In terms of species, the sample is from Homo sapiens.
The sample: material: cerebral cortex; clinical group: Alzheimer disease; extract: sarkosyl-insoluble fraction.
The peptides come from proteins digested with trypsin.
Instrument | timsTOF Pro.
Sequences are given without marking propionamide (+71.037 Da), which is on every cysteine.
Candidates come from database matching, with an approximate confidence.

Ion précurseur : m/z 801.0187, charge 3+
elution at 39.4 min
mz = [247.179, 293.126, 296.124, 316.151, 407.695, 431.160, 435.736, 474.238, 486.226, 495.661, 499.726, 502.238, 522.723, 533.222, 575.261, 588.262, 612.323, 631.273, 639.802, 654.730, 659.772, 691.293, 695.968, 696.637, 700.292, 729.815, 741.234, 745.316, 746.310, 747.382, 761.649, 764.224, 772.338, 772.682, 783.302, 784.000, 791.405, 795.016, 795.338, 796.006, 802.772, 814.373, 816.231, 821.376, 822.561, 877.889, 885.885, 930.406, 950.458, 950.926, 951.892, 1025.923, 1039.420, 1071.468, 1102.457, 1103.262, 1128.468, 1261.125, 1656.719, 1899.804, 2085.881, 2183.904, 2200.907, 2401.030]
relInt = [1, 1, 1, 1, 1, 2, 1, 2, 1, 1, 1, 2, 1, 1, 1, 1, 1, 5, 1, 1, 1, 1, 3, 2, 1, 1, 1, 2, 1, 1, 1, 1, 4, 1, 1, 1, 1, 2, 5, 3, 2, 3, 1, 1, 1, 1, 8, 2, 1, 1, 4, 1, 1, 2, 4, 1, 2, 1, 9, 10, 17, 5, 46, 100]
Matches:
* SLDWENPTEREDDSDKYCK - 99%
Modified residues: only the fixed ones | Formula: C100H149N27O40S | Calculated mass: 2400.0176 Da | Explained intensity: 77% | Bonds covered: 9 of 18 | Species: Homo sapiens | Order not fixed by the main ion series: S1-L2, P7-T8, E9-E11, S14-D15, K16-K19
Assignments: {"2401.030": "prec", "2200.907": "y17", "2085.881": "y16", "1899.804": "y15", "1656.719": "y13", "885.885": "y14^2", "795.338": "prec-NH3^3", "631.273": "b5", "2183.904": "y17-NH3", "695.968": "y16^3", "814.373": "y6", "474.238": "a4", "502.238": "b4", "795.016": "prec-H2O^3", "431.160": "int DWE", "745.316": "b6", "729.815": "y11^2", "522.723": "y8^2", "316.151": "b3", "407.695": "y6^2", "612.323": "y4"}